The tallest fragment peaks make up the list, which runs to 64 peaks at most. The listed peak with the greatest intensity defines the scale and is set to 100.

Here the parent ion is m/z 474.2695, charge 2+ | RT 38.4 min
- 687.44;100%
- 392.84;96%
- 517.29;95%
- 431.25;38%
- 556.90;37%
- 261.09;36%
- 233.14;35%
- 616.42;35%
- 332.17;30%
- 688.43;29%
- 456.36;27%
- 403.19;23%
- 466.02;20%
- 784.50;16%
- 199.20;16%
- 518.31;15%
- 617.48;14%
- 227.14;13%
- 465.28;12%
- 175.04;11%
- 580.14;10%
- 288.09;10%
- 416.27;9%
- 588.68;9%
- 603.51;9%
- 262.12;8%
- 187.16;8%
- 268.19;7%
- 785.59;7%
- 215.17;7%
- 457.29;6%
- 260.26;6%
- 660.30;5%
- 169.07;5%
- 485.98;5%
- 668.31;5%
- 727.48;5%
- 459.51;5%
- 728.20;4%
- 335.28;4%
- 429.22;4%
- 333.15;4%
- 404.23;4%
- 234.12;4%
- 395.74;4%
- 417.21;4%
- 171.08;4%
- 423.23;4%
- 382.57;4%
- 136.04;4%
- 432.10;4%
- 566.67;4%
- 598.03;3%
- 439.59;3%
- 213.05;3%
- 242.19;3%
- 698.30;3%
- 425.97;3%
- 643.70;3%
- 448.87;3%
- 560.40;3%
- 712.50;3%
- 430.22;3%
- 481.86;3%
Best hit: YPAVTQLR (confidence 99%)
Modifications: none; Formula: C43H70N12O12; Calculated mass: 946.5236 Da; Precursor mass error: +0.9 ppm; Backbone bonds with an ion: 7 of 7; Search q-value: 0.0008; Protein: Fumarate hydratase class II (fumC, U1FE75); Location: 163-170; Species: Cutibacterium granulosum; Termini: one end was not made by the enzyme
Assigned peaks: 175.04 (y1), 233.14 (a2), 261.09 (b2), 288.09 (y2), 332.17 (b3), 392.84 (y7^2+), 416.27 (y3), 431.25 (b4), 432.10 (b4 13C), 465.28 (p-H2O^2+), 517.29 (y4), 518.31 (y4 13C), 616.42 (y5), 617.48 (y5 13C), 660.30 (b6), 687.44 (y6), 688.43 (y6 13C), 784.50 (y7), 785.59 (y7 13C)

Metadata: Source organism: Cutibacterium granulosum DSM 20700. The proteins underwent trypsin digestion. How were the spectra acquired? On Orbitrap Fusion Lumos, using CID. Fragment m/z values are accurate only to about 0.5.